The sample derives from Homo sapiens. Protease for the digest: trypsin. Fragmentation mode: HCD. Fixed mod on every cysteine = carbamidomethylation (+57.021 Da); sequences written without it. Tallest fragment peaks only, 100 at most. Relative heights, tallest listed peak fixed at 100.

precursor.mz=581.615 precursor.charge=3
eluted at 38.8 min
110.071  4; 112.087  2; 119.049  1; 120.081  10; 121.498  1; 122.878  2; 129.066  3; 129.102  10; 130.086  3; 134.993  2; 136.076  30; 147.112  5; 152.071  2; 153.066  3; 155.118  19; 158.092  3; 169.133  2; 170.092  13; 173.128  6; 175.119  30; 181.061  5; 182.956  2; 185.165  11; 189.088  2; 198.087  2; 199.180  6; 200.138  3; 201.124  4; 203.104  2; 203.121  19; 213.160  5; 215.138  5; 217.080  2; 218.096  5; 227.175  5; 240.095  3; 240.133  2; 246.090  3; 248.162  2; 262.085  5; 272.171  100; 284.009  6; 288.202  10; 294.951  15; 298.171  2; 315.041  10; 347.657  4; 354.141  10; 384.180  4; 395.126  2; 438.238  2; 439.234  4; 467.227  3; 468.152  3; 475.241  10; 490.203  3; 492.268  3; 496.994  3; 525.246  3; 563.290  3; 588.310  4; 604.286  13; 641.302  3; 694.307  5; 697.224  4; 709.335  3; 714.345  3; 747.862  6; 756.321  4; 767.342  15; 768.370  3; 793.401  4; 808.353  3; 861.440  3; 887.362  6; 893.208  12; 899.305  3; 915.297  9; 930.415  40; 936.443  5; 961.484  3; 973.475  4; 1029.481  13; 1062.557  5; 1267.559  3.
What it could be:
1. VMQQNLVYYQ(+0.98)YHR (0.99)
Share of listed intensity explained: 29% | Stretches of unproven order: V1-L6, Y11-H12
What each peak is:
175.119 y1 +R
475.241 y3 +YH
604.286 y4 +Q(+0.98)
767.342 y5 +Y
384.180 y5²⁺
930.415 y6 +Y
1029.481 y7 +V
158.092 y1-NH3
203.121 a2
110.071 imm(H)
112.087 imm(R-NH3)
136.076 imm(Y)